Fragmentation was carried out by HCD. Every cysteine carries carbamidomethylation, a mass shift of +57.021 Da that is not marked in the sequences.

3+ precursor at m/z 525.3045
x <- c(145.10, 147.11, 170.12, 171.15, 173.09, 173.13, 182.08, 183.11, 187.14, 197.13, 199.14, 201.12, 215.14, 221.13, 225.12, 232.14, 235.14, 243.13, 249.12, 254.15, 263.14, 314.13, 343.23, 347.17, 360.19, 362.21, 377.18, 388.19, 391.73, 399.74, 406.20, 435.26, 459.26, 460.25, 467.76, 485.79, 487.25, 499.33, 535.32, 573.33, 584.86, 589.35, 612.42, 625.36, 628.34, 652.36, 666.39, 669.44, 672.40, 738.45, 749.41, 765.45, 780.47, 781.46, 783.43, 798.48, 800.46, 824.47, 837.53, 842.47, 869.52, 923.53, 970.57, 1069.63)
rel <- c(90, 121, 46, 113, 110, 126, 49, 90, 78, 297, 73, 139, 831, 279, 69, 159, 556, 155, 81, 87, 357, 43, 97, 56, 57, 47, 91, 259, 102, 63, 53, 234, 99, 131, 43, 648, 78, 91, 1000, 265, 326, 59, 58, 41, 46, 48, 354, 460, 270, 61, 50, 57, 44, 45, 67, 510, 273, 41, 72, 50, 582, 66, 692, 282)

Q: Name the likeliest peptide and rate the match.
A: EIYVVTAEGLRPVK
Assignment confidence: 0.99

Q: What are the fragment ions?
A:
145.10 → TA-CO internal
147.11 → y1
171.15 → VV-CO internal
173.09 → TA internal
173.13 → VT-CO internal
183.11 → VT-H2O internal
197.13 → PV internal
199.14 → VV internal
201.12 → VT internal
215.14 → a2
225.12 → b2-H2O
235.14 → YV-CO internal
243.13 → b2
263.14 → YV internal
343.23 → y3
362.21 → YVV internal
388.19 → b3-H2O
399.74 → y7++
406.20 → b3
435.26 → y8++
485.79 → y9++
487.25 → b4-H2O
499.33 → y4
535.32 → y10++
584.86 → y11++
612.42 → y5
666.39 → y12++
669.44 → y6
780.47 → y7-H2O
781.46 → y7-NH3
798.48 → y7
869.52 → y8
970.57 → y9
1069.63 → y10

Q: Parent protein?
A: DNA damage-binding protein 1 (DDB1, Q16531), residues 40 to 53.